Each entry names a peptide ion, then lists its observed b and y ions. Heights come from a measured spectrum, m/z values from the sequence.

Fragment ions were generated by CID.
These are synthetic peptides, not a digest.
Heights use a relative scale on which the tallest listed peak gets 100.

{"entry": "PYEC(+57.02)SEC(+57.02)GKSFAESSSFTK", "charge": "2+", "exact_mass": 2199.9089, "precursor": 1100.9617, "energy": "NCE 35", "x": [390.166, 395.229, 482.261, 502.240, 550.197, 569.293, 599.729, 609.804, 637.229, 638.314, 656.325, 673.263, 718.330, 766.271, 773.303, 782.851, 785.368, 816.819, 826.367, 856.405, 860.335, 903.851, 906.382, 926.302, 970.904, 983.323, 1003.473, 1027.909, 1052.435, 1090.505, 1111.418, 1198.450, 1218.600, 1275.622, 1345.519, 1416.556, 1435.652, 1545.599, 1564.695, 1632.630, 1651.727, 1719.662, 1806.695, 1811.757, 1940.800, 1953.763], "abundance": [14, 19, 17, 8, 14, 27, 5, 5, 14, 6, 83, 3, 5, 35, 8, 19, 63, 17, 5, 63, 10, 19, 43, 41, 52, 25, 71, 35, 38, 92, 38, 22, 17, 100, 36, 48, 60, 92, 43, 41, 29, 21, 5, 33, 13, 19], "label": ["b3", "y3", "y4", "y9 2+", "b4", "y5", "b10 2+", "y11 2+", "b5", "y12 2+", "y6", "b11 2+", "y13 2+", "b6", "b13 2+", "y14 2+", "y7", "b14 2+", "y15 2+", "y8", "b15 2+", "b16 2+", "y16 2+", "b7", "y17 2+", "b8", "y9", "b18 2+", "y18 2+", "y10", "b9", "b10", "y11", "y12", "b11", "b12", "y13", "b13", "y14", "b14", "y15", "b15", "b16", "y16", "y17", "b17"]}

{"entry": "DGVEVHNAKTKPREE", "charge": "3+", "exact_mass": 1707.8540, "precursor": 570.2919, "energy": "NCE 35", "x": [272.124, 380.203, 401.167, 444.251, 475.738, 479.769, 500.235, 526.262, 530.257, 536.791, 590.309, 605.320, 637.294, 638.836, 654.855, 658.352, 716.886, 719.376, 751.337, 759.400, 768.910, 797.421, 822.374, 887.495, 950.469, 958.532, 1072.575], "abundance": [7, 5, 8, 3, 2, 21, 4, 12, 35, 26, 10, 59, 6, 2, 51, 8, 1, 100, 2, 17, 13, 4, 4, 2, 4, 3, 2], "label": ["b3", "y6 2+", "b4", "y7 2+", "b9 2+", "y8 2+", "b5", "b10 2+", "y4", "y9 2+", "b11 2+", "y10 2+", "b6", "b12 2+", "y11 2+", "y5", "b13 2+", "y12 2+", "b7", "y6", "y13 2+", "y14 2+", "b8", "y7", "b9", "y8", "y9"]}

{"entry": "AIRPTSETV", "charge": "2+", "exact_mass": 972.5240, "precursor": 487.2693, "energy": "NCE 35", "x": [185.128, 219.134, 341.230, 348.177, 378.206, 428.730, 435.209, 539.330, 626.362, 633.309, 755.405, 789.410, 856.452], "abundance": [2, 15, 29, 1, 2, 100, 2, 4, 4, 24, 33, 7, 29], "label": ["b2", "y2", "b3", "y3", "b7 2+", "b8 2+", "y4", "b5", "b6", "y6", "b7", "y7", "b8"]}

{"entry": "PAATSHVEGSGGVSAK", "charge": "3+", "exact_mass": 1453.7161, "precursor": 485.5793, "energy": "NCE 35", "x": [147.113, 169.097, 240.134, 283.140, 305.182, 331.677, 332.674, 341.182, 396.198, 397.196, 404.250, 425.706, 428.214, 445.733, 461.272, 469.222, 497.733, 514.262, 518.293, 526.244, 557.778, 565.273, 575.778, 605.325, 608.302, 643.820, 654.813, 662.347, 664.341, 679.339, 791.389, 793.384, 890.458], "abundance": [1, 9, 3, 30, 4, 2, 18, 3, 2, 23, 2, 5, 6, 9, 3, 11, 2, 9, 7, 3, 6, 24, 2, 7, 9, 100, 1, 29, 4, 65, 35, 3, 8], "label": ["y1", "b2", "b3", "b6 2+", "y3", "y8 2+", "b7 2+", "b4", "y9 2+", "b8 2+", "y4", "b9 2+", "b5", "y10 2+", "y5", "b10 2+", "b11 2+", "y11 2+", "y6", "b12 2+", "y12 2+", "b6", "b13 2+", "y7", "y13 2+", "y14 2+", "b15 2+", "y8", "b7", "y15 2+", "y9", "b8", "y10"]}

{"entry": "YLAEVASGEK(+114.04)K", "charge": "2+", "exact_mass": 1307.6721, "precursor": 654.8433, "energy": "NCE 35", "x": [277.155, 331.677, 348.192, 389.251, 416.730, 477.234, 481.251, 516.770, 518.293, 573.312, 575.315, 576.303, 581.791, 647.340, 662.347, 733.384, 734.372, 791.393, 832.452, 920.436, 961.495, 1032.532, 1145.616, 1162.574], "abundance": [19, 1, 12, 21, 5, 18, 3, 30, 8, 11, 38, 26, 3, 6, 37, 100, 26, 3, 47, 7, 27, 44, 1, 9], "label": ["b2", "y5 2+", "b3", "y2", "y7 2+", "b4", "y8 2+", "y9 2+", "y3", "y10 2+", "y4", "b5", "b10 2+", "b6", "y5", "y6", "b7", "b8", "y7", "b9", "y8", "y9", "y10", "b10"]}

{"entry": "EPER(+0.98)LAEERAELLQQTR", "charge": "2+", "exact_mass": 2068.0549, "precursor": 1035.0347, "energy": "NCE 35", "x": [404.225, 478.222, 532.284, 557.820, 622.341, 645.368, 722.381, 758.452, 778.923, 826.394, 857.466, 887.495, 921.987, 955.437, 958.532, 970.513, 1114.633, 1243.675, 1311.618, 1372.718, 1443.755, 1556.839, 1894.950], "abundance": [1, 2, 2, 5, 6, 3, 5, 23, 40, 1, 16, 3, 16, 2, 8, 100, 15, 21, 5, 1, 4, 4, 1], "label": ["y3", "b8 2+", "y4", "y9 2+", "y10 2+", "y5", "y12 2+", "y6", "y13 2+", "b7", "y14 2+", "y7", "y15 2+", "b8", "y8", "y16 2+", "y9", "y10", "b11", "y11", "y12", "y13", "b16"]}

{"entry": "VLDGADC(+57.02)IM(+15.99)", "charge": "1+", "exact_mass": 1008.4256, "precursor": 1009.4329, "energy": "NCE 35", "x": [328.187, 439.168, 456.245, 554.195, 571.272, 625.232, 682.253, 731.303, 797.280, 844.387, 910.365], "abundance": [1, 18, 4, 21, 11, 4, 22, 43, 47, 100, 7], "label": ["b3", "y3", "b5", "y4", "b6", "y5", "y6", "b7", "y7", "b8", "y8"]}

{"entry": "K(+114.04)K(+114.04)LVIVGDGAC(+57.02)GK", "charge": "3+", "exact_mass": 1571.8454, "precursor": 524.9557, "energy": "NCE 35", "x": [332.640, 349.221, 364.165, 382.174, 405.763, 435.202, 438.716, 455.298, 483.808, 485.283, 488.250, 492.223, 541.322, 544.792, 569.833, 598.367, 605.351, 607.250, 664.272, 665.861, 685.366, 697.436, 713.877, 763.340, 810.520, 876.424, 909.588], "abundance": [1, 5, 4, 25, 34, 3, 10, 100, 26, 3, 2, 13, 10, 1, 4, 4, 4, 21, 76, 3, 3, 20, 1, 23, 21, 4, 2], "label": ["y7 2+", "b4 2+", "y3", "y8 2+", "b5 2+", "y4", "y9 2+", "b6 2+", "b7 2+", "b2", "y10 2+", "y5", "b8 2+", "y11 2+", "b9 2+", "b3", "b10 2+", "y6", "y7", "y12 2+", "b11 2+", "b4", "b12 2+", "y8", "b5", "y9", "b6"]}

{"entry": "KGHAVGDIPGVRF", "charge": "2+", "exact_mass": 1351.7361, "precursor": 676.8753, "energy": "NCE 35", "x": [322.187, 323.183, 394.220, 466.751, 478.277, 480.269, 493.288, 516.285, 550.310, 575.330, 584.317, 594.336, 612.828, 665.337, 688.414, 778.421, 803.441, 860.462, 875.473, 932.495, 959.531, 1030.568, 1031.563, 1167.627, 1224.648], "abundance": [3, 6, 9, 1, 3, 5, 19, 2, 3, 54, 47, 21, 21, 41, 100, 26, 9, 60, 1, 1, 47, 33, 19, 3, 4], "label": ["y2", "b3", "b4", "b10 2+", "y4", "y9 2+", "b5", "b11 2+", "b6", "y5", "y11 2+", "b12 2+", "y12 2+", "b7", "y6", "b8", "y7", "y8", "b9", "b10", "y9", "y10", "b11", "y11", "y12"]}